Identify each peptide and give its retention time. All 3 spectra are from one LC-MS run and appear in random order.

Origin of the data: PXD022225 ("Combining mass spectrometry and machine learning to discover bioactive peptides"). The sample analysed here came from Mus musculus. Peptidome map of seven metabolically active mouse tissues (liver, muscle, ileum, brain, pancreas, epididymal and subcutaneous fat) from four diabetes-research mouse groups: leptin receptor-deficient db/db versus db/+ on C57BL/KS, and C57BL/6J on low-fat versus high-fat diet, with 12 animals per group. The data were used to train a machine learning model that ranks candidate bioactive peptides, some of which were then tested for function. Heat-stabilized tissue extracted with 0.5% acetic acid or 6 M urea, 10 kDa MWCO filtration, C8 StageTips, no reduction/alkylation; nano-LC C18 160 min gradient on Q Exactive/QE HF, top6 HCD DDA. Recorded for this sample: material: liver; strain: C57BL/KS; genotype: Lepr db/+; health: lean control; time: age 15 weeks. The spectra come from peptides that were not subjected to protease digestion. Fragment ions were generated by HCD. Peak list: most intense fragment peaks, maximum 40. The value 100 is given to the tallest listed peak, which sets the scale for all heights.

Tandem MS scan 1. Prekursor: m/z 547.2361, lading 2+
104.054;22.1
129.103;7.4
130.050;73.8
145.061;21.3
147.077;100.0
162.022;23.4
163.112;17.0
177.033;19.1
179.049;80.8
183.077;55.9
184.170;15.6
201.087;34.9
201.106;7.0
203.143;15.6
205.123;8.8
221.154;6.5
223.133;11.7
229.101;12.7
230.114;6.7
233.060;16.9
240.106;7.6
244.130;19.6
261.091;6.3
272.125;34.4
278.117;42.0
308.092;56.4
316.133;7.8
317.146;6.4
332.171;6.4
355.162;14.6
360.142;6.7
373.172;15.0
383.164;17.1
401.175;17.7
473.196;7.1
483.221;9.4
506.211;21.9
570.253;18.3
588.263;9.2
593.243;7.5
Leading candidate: (+42.01)-SAATQSPMMQ
ID confidence: 0.99
Peaks accounted for:
147.077	y1+
130.050	b1+
183.077	b2-H2O+
278.117	y2+
201.087	b2+
272.125	b3+
104.054	imm M
506.211	y4+
244.130	a3+
570.253	b6-H2O+
373.172	b4+
355.162	b4-H2O+
229.101	int PM
483.221	b5-H2O+
588.263	b6+
316.133	int SPM
593.243	y5+
201.106	int PM-CO
360.142	int PMM
230.114	int TQ
317.146	int TQS
261.091	y2-NH3+
Elution time: 35.8 minutes

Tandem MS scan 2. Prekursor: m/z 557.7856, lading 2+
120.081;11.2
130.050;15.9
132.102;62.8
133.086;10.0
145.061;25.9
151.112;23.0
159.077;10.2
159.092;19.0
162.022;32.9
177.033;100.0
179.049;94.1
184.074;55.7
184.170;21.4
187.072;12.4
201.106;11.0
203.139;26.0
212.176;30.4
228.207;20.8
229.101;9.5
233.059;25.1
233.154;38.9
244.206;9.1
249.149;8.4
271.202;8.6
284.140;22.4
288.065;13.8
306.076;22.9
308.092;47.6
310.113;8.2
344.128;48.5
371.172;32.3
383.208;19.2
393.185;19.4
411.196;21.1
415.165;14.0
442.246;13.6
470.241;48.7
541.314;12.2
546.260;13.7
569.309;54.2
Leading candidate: SPWVVPMDAL
ID confidence: 0.99
Peaks accounted for:
132.102	y1+
569.309	b5+
470.241	b4+
344.128	int PMD
371.172	b3+
203.139	y2+
383.208	int PWV
159.092	imm W
415.165	int PMDA
546.260	y5+
442.246	a4+
541.314	a5+
Elution time: 103.3 minutes

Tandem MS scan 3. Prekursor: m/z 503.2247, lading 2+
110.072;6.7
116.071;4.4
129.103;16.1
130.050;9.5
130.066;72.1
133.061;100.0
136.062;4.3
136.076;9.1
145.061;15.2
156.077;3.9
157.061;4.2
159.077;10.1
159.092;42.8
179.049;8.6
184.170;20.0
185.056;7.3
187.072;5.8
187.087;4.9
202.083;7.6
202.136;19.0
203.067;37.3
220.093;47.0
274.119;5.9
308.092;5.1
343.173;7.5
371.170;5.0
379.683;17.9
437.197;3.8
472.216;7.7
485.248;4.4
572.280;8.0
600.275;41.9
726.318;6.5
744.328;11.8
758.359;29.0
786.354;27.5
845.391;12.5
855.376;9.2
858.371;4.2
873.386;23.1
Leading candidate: DAREQWSN
ID confidence: 0.99
Peaks accounted for:
133.061	y1+
220.093	y2+
159.092	imm W
600.275	b5+
203.067	y2-NH3+
758.359	a6+
786.354	b6+
873.386	b7+
845.391	a7+
159.077	a2+
855.376	b7-H2O+
572.280	a5+
472.216	b4+
202.083	y2-H2O+
343.173	b3+
274.119	int WS
187.072	b2+
485.248	int AREQ
437.197	b7++
Elution time: 12.5 minutes